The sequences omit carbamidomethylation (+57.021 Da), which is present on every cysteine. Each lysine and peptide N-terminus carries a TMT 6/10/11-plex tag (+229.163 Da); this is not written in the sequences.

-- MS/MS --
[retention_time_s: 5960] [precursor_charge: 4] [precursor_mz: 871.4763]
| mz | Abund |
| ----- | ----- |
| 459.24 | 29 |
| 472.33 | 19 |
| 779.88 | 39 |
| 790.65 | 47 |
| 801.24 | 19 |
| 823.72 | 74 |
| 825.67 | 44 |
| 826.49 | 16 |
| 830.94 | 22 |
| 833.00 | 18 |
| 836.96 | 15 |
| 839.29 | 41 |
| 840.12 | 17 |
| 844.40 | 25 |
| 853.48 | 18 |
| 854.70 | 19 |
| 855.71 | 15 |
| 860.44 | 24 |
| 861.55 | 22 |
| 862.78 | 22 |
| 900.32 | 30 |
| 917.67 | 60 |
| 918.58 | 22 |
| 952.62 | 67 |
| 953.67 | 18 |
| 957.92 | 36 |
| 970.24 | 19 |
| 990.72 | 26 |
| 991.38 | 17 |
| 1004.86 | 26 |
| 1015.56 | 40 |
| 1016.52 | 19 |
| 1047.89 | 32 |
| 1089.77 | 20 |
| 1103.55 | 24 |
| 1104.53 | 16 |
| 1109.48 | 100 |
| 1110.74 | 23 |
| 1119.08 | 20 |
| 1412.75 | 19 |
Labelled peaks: 917.67 -> y4 | 1089.77 -> y6 +AT | 790.65 -> y12++ | 823.72 -> y18+++ | 1004.86 -> y23+++ | 1047.89 -> y24+++ +E | 472.33 -> b2 +LE | 1015.56 -> b7 | 779.88 -> b10++ +SVK | 844.40 -> b11++ +E | 952.62 -> b13++ +TD | 900.32 -> y20+++ or b6 | 918.58 -> y4 iso1 | 1016.52 -> b7 iso1
Putative peptide: LEAIEDDSVKETDSSSASAATPSKK
How sure: 0.90
Elemental formula: C137[13C]16H256N32[15N]4O54 | Share of listed intensity explained: 44% | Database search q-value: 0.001 | Measured neutral mass: 3481.876 Da | Residues whose order the peaks leave open: A3-D7, S8-K10, T12-D13, S14-A19, A20-T21, P22-K25

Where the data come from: The sample originates from Homo sapiens. Proteins were proteolysed with trypsin. Instrument: Orbitrap Fusion (fragmentation by CID). Expect fragment mass errors of up to 0.5 m/z.